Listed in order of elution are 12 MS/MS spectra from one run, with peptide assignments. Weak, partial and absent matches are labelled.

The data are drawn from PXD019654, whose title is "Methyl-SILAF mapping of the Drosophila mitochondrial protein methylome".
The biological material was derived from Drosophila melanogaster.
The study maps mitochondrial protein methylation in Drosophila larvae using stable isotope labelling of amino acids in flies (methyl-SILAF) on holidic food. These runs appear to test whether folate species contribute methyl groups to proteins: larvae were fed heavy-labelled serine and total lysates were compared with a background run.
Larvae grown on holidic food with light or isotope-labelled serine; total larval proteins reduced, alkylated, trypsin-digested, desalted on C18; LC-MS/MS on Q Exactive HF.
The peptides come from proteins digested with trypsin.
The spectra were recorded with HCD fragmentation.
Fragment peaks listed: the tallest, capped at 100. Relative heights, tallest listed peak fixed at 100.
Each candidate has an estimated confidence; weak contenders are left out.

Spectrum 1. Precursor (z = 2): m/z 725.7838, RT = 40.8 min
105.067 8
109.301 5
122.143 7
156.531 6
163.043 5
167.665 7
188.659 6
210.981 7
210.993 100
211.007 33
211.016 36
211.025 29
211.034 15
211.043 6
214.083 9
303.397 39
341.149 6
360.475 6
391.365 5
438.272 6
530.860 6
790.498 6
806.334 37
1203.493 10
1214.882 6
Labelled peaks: 806.334 [y7]; 1203.493 [y12]
Sequence: SC(cam)GPGGEPC(cam)NGC(cam)AK - tentative
Observed mass: 1449.553 Da

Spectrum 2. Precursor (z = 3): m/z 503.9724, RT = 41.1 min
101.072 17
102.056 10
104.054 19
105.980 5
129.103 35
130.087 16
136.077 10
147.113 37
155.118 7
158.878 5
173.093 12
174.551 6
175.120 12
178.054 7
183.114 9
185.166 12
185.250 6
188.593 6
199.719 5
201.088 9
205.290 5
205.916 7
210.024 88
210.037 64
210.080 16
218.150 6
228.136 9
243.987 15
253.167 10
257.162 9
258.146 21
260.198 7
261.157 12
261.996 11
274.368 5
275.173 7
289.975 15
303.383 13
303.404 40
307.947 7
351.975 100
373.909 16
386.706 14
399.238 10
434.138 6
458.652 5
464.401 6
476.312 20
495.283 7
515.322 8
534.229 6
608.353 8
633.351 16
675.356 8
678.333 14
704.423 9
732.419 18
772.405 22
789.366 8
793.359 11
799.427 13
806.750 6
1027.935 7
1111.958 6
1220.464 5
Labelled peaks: no assignments
Sequence: unassigned
Observed mass: 1508.895 Da

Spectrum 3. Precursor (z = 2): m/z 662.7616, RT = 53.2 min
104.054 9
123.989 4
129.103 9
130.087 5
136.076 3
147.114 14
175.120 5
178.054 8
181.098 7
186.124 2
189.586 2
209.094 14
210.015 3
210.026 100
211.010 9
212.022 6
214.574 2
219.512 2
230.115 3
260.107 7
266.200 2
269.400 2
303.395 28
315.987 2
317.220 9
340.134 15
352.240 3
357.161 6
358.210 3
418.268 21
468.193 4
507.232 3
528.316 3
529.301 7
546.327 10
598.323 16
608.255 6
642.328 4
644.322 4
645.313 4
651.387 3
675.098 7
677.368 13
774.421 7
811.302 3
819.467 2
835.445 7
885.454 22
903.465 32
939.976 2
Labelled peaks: no assignments
Sequence: none found
Observed mass: 1323.509 Da

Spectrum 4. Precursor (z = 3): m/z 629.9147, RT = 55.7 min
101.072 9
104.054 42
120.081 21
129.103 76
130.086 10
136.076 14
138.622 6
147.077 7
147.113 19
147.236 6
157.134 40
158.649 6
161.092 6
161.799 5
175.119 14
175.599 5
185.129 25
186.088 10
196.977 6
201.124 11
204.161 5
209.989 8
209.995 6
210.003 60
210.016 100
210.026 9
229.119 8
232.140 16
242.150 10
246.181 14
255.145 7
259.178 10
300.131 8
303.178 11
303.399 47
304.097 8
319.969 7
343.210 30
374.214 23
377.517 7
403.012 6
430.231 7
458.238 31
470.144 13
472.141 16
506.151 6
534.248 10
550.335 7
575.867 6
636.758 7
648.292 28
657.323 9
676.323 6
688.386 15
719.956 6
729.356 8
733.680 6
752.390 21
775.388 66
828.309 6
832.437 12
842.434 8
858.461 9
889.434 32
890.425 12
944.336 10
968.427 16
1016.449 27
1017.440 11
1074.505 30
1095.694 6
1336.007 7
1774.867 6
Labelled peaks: no assignments
Sequence: no confident match
Observed mass: 1886.722 Da

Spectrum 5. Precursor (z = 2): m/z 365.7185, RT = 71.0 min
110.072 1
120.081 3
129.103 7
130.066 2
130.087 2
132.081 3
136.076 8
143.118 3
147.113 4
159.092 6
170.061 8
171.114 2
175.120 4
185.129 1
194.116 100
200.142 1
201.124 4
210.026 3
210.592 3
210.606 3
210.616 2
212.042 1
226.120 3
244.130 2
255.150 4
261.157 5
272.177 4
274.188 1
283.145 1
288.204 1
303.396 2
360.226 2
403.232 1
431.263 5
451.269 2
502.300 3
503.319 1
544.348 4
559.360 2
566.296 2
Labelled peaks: 129.103 [y1-H2O]; 130.087 [y1-NH3]; 147.113 [y1]; 159.092 [W immonium]; 272.177 [a2]; 431.263 [y5]; 544.348 [y6]
Sequence: WLGGLGK - fair
Observed mass: 729.422 Da

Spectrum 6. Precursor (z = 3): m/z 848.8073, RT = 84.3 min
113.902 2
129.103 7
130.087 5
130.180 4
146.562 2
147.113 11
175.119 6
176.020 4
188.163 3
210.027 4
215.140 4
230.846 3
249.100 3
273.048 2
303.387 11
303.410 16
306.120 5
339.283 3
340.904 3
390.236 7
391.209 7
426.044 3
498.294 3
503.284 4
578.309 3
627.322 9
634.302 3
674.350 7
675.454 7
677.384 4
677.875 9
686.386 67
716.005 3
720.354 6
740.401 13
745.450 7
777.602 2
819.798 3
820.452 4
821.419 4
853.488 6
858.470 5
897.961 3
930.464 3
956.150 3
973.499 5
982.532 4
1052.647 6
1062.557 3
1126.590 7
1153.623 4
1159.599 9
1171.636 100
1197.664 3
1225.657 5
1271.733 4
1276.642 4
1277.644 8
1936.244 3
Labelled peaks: no assignments
Sequence: unassigned
Observed mass: 2543.400 Da

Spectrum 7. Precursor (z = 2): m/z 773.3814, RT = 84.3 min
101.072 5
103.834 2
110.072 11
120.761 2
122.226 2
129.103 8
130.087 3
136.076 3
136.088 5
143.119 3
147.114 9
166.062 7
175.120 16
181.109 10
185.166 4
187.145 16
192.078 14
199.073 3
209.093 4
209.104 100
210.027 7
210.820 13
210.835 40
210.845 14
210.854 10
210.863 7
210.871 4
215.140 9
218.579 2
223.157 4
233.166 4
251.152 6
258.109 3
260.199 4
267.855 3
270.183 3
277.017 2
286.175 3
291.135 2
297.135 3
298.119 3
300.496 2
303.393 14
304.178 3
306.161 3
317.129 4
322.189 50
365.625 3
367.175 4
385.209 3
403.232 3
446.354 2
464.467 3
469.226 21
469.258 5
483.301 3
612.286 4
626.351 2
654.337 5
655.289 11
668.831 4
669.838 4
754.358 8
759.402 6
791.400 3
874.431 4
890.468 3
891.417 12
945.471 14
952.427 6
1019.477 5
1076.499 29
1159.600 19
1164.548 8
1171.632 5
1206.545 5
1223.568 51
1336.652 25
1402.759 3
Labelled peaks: no assignments
Sequence: unknown
Observed mass: 1544.748 Da

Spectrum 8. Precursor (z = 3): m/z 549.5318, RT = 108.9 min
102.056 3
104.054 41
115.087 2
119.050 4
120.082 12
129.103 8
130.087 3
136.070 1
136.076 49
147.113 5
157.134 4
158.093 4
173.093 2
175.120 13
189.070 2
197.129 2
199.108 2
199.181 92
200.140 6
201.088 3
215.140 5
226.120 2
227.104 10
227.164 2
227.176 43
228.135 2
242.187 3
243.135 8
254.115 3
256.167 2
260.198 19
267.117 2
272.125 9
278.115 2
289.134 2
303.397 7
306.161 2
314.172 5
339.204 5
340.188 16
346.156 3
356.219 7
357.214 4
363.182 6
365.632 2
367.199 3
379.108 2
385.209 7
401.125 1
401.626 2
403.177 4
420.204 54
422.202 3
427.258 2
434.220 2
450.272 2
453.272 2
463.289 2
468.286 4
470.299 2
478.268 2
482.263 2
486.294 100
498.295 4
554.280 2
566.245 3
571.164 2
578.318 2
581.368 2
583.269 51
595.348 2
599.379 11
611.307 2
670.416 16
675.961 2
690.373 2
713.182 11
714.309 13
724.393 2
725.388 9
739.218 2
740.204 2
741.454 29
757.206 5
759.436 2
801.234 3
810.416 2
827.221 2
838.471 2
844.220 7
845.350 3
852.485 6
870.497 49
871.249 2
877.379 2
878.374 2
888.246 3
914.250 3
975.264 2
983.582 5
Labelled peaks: no assignments
Sequence: unidentified
Observed mass: 1645.574 Da

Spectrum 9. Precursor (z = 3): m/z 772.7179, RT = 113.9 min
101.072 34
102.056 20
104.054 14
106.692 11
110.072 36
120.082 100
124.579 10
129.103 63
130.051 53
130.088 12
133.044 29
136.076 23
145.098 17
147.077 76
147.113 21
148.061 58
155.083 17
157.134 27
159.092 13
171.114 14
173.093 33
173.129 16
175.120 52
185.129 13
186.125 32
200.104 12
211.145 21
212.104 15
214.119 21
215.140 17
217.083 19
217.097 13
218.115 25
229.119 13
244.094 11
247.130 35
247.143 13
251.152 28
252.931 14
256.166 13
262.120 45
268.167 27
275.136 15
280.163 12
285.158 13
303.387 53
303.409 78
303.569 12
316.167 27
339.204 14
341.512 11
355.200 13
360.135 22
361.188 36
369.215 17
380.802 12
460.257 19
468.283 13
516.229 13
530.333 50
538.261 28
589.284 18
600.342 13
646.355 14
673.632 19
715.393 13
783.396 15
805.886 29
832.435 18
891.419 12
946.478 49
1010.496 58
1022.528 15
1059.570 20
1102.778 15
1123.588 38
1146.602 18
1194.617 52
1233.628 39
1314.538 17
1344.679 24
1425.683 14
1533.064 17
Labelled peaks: 101.072 [Q immonium]; 102.056 [E immonium]; 110.072 [H immonium]; 120.082 [F immonium]; 130.051 [y1-H2O]; 133.044 [C(cam) immonium]; 145.098 [a2]; 148.061 [y1]; 155.083 [b2-H2O]; 173.093 [b2]; 229.119 [y2-H2O]; 247.130 [y2]; 256.166 [internal GVV]; 268.167 [b3-H2O]; 285.158 [internal QGV]; 360.135 [internal C(cam)AQ]; 361.188 [internal VFN]; 369.215 [b4-H2O]; 460.257 [internal VVFN]; 468.283 [b5-H2O]; 600.342 [b6]; 805.886 [b16²⁺]; 1010.496 [b10]; 1123.588 [b11]; 1194.617 [b12]; 1425.683 [b14]
Sequence: ATITVNHSGELAC(cam)AQGVVFNVE - good
Calculated mass: 2315.1216 Da
Cleavages seen: 9 of 21
Observed mass: 2315.132 Da
Order not shown by the fragments: A1-T2, I3-N6, H7-E10, C13-A14, Q15-G16, V17-N20

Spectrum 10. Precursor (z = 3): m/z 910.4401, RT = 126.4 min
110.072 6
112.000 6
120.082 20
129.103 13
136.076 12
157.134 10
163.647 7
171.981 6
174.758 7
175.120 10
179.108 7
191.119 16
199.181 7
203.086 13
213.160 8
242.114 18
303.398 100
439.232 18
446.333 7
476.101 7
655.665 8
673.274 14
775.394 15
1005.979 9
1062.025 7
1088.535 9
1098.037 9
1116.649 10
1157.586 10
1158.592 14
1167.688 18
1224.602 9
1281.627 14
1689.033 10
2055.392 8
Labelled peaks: no assignments
Sequence: not identified
Observed mass: 2728.298 Da

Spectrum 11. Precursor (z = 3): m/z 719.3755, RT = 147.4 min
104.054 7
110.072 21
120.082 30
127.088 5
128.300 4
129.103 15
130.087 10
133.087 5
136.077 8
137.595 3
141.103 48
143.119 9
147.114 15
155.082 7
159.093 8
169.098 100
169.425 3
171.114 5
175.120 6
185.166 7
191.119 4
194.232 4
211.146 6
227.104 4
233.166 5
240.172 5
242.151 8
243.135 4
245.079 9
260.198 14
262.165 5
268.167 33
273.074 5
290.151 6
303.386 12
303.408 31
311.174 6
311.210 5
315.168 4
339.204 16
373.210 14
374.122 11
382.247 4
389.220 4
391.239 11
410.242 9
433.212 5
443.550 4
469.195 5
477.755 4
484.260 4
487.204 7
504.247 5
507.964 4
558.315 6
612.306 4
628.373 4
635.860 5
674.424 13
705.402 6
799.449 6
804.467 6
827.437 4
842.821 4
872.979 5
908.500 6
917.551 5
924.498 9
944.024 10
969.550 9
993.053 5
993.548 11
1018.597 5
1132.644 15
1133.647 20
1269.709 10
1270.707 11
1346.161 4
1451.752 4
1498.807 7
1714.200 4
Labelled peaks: no assignments
Sequence: unassigned
Observed mass: 2155.105 Da

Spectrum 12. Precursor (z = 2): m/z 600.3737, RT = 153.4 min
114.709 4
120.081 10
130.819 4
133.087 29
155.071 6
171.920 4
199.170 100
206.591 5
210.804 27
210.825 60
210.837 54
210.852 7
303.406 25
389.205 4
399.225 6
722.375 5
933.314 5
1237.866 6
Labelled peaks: no assignments
Sequence: not identified
Observed mass: 1198.733 Da